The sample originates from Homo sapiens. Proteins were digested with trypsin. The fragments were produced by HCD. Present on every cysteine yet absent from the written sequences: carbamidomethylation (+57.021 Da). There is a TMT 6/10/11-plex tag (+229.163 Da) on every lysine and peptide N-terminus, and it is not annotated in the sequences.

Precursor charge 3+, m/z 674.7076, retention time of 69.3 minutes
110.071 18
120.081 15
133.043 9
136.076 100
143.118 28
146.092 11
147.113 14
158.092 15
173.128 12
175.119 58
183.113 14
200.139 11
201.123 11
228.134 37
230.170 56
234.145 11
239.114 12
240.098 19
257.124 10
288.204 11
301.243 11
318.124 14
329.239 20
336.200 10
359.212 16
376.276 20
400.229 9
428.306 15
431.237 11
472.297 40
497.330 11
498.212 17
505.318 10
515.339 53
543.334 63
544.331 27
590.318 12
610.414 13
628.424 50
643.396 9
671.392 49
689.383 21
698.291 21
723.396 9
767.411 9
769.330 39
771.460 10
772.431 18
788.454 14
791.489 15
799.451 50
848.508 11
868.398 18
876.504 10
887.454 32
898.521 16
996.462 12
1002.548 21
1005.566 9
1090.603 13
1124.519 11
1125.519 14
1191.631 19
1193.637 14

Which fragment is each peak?
175.12 -> y1 +R, 431.24 -> y3 +QQ, 772.43 -> y6 +VEL, 887.45 -> y7 +D, 329.24 -> b1 +V, 428.31 -> b2 +V, 515.34 -> b3 +S, 628.42 -> b4 +I, 791.49 -> b5 +Y, 848.51 -> b6 +G, 158.09 -> y1-NH3, 497.33 -> b3-H2O, 610.41 -> b4-H2O, 301.24 -> a1, 136.08 -> Y immonium, 230.17 -> tag ion

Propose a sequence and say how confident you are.
VVSIYGSSIDVELQQR - 99%